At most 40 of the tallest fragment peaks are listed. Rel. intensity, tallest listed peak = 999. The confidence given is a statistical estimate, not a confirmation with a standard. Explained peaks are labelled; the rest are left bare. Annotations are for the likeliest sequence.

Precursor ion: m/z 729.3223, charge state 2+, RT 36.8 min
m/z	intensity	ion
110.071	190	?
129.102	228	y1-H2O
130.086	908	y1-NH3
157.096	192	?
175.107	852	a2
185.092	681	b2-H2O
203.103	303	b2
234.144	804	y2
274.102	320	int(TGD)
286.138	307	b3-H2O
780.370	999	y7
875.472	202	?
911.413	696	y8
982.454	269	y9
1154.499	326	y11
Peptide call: TTTGDAMGMNMISK [0.90]
Modified residues: none
Formula: C57H100N16O22S3
Calculated monoisotopic mass: 1456.6360 Da
Explained intensity: 92%
Neutral mass: 1456.630 Da

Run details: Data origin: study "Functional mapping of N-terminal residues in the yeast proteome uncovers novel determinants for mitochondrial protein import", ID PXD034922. Biological source: Saccharomyces cerevisiae. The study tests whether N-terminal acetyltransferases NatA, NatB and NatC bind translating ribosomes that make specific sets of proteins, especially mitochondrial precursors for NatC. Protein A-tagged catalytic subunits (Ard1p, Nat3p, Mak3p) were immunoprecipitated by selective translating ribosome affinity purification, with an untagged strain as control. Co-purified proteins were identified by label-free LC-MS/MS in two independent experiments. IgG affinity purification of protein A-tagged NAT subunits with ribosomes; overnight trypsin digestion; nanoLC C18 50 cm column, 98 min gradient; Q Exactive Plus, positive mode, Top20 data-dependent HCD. Experimental condition: strain: BY4741; material: cells; genotype: ARD1-protein A tagged; treatment: bait Ard1p (NatA); extract: IgG affinity purification of translating ribosomes (sel-TRAP). Protease for the digest: trypsin. Fragmentation = HCD.